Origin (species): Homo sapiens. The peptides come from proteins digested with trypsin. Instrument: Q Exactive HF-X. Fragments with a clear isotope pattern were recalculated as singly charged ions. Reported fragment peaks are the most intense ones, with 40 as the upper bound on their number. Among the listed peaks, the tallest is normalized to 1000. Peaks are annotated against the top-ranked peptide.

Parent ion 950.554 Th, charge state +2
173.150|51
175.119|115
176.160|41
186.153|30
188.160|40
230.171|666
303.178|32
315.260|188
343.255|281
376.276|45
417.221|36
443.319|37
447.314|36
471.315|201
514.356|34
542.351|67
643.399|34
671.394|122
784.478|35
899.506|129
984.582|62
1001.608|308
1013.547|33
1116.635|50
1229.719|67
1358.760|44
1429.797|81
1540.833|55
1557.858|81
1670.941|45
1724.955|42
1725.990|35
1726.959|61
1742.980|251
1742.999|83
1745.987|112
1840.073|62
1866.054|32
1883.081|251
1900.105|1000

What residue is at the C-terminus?
That is arginine (R).

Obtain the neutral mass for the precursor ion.
A neutral mass of 1899.093 Da follows from (m/z − 1.00728) × 2.

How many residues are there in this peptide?
A total of 12 residues.

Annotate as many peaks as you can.
175.119	y1
230.171	intact tag
303.178	y2
315.260	a1
343.255	b1
417.221	y3
443.319	a2
471.315	b2
514.356	a3
542.351	b3
643.399	a4
671.394	b4
784.478	b5
899.506	b6
984.582	y6-NH3
1001.608	y6
1013.547	b7
1116.635	y7
1229.719	y8
1358.760	y9
1429.797	y10
1540.833	y11-NH3
1557.858	y11
1725.990	b11
1900.105	precursor

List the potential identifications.
(tmt)-LQAEIDNIK(tmt)NQR (prob. 0.99)

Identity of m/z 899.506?
m/z 899.506 is assigned as b6, that is, the first 6 residues (LQAEID), charge 1+.

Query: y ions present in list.
y1, y2, y3, y6, y7, y8, y9, y10 and y11.